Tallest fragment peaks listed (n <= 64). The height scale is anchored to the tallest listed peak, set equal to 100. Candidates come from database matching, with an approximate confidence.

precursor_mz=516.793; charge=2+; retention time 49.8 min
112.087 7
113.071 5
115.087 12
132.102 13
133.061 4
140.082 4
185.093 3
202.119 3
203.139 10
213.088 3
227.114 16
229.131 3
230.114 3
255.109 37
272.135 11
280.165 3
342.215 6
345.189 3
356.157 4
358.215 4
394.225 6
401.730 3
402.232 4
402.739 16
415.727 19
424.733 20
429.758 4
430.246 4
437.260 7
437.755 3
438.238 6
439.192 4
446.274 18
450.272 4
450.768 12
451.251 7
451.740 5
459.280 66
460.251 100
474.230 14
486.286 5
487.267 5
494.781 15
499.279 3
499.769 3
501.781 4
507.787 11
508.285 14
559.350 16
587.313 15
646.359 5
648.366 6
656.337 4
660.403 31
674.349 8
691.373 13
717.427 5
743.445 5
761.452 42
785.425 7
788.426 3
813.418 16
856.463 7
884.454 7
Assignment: DRTTISRAL
How sure: near certain, 99%
Competing matches: none in contention
PTMs: none | Elemental formula: C42H77N15O15 | Matched intensity: 52% | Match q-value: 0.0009 | Organism: Homo sapiens | Neutral mass: 1031.571 Da | Order not fixed by the main ion series: none
Annotation:
112.087 7 immonium R-NH3
113.071 5 n/a
115.087 12 n/a
132.102 13 y1
133.061 4 n/a
140.082 4 n/a
185.093 3 n/a
202.119 3 n/a
203.139 10 y2
213.088 3 n/a
227.114 16 n/a
229.131 3 n/a
230.114 3 n/a
255.109 37 b2-NH3
272.135 11 b2
280.165 3 n/a
342.215 6 y3-NH3
345.189 3 a3
356.157 4 b3-NH3
358.215 4 n/a
394.225 6 n/a
401.730 3 n/a
402.232 4 n/a
402.739 16 n/a
415.727 19 b7++
424.733 20 n/a
429.758 4 n/a
430.246 4 n/a
437.260 7 n/a
437.755 3 n/a
438.238 6 n/a
439.192 4 n/a
446.274 18 y4
450.272 4 y8-H2O++
450.768 12 y8-NH3++
451.251 7 n/a
451.740 5 n/a
459.280 66 y8++
460.251 100 n/a
474.230 14 b4
486.286 5 n/a
487.267 5 n/a
494.781 15 n/a
499.279 3 n/a
499.769 3 n/a
501.781 4 n/a
507.787 11 p-H2O++
508.285 14 p-NH3++
559.350 16 n/a
587.313 15 b5
646.359 5 n/a
648.366 6 n/a
656.337 4 b6-H2O
660.403 31 y6
674.349 8 b6
691.373 13 n/a
717.427 5 n/a
743.445 5 y7-H2O
761.452 42 y7
785.425 7 n/a
788.426 3 n/a
813.418 16 b7-NH3
856.463 7 n/a
884.454 7 b8-NH3

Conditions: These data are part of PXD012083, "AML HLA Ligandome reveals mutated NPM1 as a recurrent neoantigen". The biological source of the sample is Homo sapiens. The sample: material: peripheral blood mononuclear cells; clinical group: acute myeloid leukemia; extract: HLA-bound peptides (immunoprecipitation). The peptides were measured without protease digestion. Frag. method: HCD.